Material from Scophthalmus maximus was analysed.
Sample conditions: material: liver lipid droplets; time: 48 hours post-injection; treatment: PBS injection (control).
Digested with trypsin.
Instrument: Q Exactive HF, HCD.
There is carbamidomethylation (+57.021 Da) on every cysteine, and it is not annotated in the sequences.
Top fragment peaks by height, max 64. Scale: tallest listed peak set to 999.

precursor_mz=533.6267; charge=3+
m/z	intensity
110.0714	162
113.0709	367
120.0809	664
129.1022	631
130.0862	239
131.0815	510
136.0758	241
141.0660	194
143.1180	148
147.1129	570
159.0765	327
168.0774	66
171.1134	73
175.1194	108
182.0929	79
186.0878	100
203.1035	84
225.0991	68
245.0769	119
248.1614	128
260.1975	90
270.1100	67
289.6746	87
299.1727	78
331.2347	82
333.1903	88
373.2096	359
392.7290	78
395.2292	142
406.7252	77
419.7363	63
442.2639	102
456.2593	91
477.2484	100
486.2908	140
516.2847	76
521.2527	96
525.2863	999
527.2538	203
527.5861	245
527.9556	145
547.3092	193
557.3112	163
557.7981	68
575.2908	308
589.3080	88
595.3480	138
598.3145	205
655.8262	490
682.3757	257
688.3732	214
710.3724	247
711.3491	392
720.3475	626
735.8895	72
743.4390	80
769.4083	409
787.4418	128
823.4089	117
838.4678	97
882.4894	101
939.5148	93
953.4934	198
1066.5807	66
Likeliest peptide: KAQLHSFVMALPEK - very strong, 99%
Chemical formula: C73H119N19O19S | Mass error: -4.2 ppm | Explained intensity: 28% | Stretches of unproven order: A2-H5, M9-A10, P12-E13
Interpreted peaks: [(120.08, "imm F"), (129.10, "y1-H2O"), (147.11, "y1"), (373.21, "y3"), (130.09, "y1-NH3"), (688.37, "y6"), (110.07, "imm H"), (527.96, "parent-NH3³⁺"), (486.29, "y4"), (787.44, "y7"), (456.26, "b8²⁺"), (333.19, "b6²⁺"), (289.67, "b5²⁺"), (406.73, "b7²⁺"), (735.89, "y13²⁺")]
Likely also present: QGLSSSIFTK/2 at m/z 534.29, with b2 186.09, y2 248.16, b3 299.17, y3 395.23, y5 595.35, y6 682.38, y7 769.41, y8 882.49, y9 939.51